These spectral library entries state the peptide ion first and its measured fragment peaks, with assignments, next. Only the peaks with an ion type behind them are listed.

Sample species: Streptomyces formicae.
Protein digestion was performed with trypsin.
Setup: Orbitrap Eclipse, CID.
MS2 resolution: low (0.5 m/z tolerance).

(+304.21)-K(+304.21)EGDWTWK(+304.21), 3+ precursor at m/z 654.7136
moz 451.3, h 153, id y1 / moz 452.3, h 34, id y1 isotope / moz 519.8, h 999, id b4++ / moz 520.4, h 296, id y5++
moz 612.9, h 136, id b5++ / moz 637.4, h 217, id y2 / moz 638.4, h 58, id y2 isotope / moz 663.4, h 121, id b6++
moz 738.5, h 109, id y3 / moz 739.4, h 24, id y3 isotope / moz 924.5, h 468, id y4 / moz 925.5, h 132, id y4 isotope
moz 1038.6, h 38, id b4 / moz 1096.5, h 42, id y6
Certainty: secure, 99%

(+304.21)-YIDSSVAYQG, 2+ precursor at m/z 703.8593
moz 204.1, h 80, id y2 / moz 350.2, h 63, id y3-NH3 / moz 367.1, h 233, id y3 / moz 438.2, h 150, id y4
moz 537.3, h 46, id y5 / moz 581.4, h 71, id b2 / moz 694.8, h 363, id precursor-H2O++ / moz 870.4, h 107, id b5
moz 969.5, h 755, id b6 / moz 1040.6, h 999, id b7 / moz 1041.5, h 92, id b7 isotope / moz 1203.6, h 836, id b8
moz 1204.5, h 59, id b8 isotope
Certainty: secure, 99%